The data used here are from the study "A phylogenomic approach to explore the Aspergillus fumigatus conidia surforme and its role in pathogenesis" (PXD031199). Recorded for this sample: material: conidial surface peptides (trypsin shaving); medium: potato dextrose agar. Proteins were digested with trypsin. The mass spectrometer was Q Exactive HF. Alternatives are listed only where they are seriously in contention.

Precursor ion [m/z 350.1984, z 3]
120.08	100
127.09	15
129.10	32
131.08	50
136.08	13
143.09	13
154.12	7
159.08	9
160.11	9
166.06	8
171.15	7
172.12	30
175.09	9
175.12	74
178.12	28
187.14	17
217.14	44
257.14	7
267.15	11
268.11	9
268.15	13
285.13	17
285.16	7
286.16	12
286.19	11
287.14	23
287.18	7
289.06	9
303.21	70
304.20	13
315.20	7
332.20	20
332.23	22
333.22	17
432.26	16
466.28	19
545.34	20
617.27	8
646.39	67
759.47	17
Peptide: SAMITIEKR [almost certain, 99%]
PTMs: none
Theoretical neutral mass: 1047.5747 Da
Explained intensity: 36%
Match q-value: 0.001
Stretches of unproven order: S1-A2
Fragment matches: {"131.08": "a2", "159.08": "b2", "175.12": "y1", "303.21": "y2", "432.26": "y3", "545.34": "y4", "646.39": "y5", "759.47": "y6"}